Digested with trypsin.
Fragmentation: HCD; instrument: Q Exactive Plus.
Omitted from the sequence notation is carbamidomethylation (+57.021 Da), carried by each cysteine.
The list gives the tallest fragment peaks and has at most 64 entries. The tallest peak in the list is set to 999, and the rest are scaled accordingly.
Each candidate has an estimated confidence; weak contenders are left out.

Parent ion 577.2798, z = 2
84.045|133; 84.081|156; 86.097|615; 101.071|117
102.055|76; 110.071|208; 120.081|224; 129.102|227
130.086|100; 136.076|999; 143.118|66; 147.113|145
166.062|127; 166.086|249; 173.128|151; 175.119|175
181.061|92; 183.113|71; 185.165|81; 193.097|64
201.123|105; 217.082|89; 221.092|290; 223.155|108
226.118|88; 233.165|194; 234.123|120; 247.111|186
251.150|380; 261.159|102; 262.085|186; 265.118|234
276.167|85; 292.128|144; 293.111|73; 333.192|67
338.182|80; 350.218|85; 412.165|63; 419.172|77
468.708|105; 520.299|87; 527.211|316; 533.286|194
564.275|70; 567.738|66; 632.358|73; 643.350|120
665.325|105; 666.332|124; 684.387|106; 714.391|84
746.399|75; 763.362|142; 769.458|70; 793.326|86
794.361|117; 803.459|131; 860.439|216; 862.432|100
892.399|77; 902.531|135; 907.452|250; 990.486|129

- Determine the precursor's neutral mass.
  1152.545 Da, obtained as 2 × (m/z − 1.00728).

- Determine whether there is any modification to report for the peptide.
  No.

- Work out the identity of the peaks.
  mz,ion
147.113,y(1)
333.192,y(2)
763.362,y(6)
862.432,y(7)
990.486,y(9)
221.092,b(2)
292.128,b(3)
129.102,y(1)-H2O
130.086,y(1)-NH3
193.097,a(2)
84.045,Imm-E-H2O
84.081,Imm-K-NH3
102.055,Imm-E
136.076,Imm-Y

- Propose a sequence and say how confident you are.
  YGAVEETAWK
Confidence: firm
Not ruled out: none
Looks chimeric with: VM[Oxidation]LETPEYR [z=2] - y(1) 175.119, b(2) 247.111, y(2) 338.182, y(4) 564.275, y(5) 665.325, y(6) 794.361, y(7) 907.452